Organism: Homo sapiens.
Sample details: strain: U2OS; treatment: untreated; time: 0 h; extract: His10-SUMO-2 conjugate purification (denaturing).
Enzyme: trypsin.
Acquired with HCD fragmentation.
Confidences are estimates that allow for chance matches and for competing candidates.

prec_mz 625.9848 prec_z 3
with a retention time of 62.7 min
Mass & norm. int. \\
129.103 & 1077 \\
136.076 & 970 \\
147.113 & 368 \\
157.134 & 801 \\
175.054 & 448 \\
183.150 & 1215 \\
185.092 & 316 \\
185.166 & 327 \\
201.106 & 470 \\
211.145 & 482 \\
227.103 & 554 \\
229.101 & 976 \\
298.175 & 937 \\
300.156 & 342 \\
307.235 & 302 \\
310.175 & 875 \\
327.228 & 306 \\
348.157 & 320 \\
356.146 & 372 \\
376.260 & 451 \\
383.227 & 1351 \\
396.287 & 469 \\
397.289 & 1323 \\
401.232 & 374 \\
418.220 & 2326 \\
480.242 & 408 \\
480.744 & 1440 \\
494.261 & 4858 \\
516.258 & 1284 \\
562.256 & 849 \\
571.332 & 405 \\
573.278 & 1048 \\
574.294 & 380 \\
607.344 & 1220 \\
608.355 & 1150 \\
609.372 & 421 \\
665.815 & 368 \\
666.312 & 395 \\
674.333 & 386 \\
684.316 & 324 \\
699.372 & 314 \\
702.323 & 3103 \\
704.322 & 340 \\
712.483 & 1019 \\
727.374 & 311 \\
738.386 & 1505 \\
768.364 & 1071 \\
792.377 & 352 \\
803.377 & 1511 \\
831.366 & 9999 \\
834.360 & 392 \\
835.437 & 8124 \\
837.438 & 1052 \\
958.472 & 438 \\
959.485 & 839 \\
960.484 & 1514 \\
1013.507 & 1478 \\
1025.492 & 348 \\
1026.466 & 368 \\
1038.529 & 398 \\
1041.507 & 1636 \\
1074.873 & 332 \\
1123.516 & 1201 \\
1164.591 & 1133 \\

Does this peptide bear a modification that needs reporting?
Modifications to report: none.

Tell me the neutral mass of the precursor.
By the relation M = (m/z − 1.00728) × 3, M is 1874.933 Da.

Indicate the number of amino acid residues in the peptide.
16 residues.

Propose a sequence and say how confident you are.
RLMDGEEPLPMLPSYK, very high, 99%

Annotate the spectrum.
129.103 = y1-H2O+, 136.076 = immonium Y, 147.113 = y1+, 183.150 = int(PL-CO), 185.092 = int(PS), 201.106 = int(PM-CO), 211.145 = int(PL), 227.103 = int(EP), 229.101 = int(PM), 298.175 = int(LPS), 310.175 = y2+, 348.157 = int(PSY), 356.146 = int(EEP), 401.232 = b3+, 418.220 = y7++, 494.261 = y4+, 516.258 = b4+, 573.278 = b5+, 607.344 = y5+, 674.333 = a6+, 684.316 = b6-H2O+, 702.323 = b6+, 738.386 = y6+, 831.366 = b7+, 835.437 = y7+, 1013.507 = a9+, 1041.507 = b9+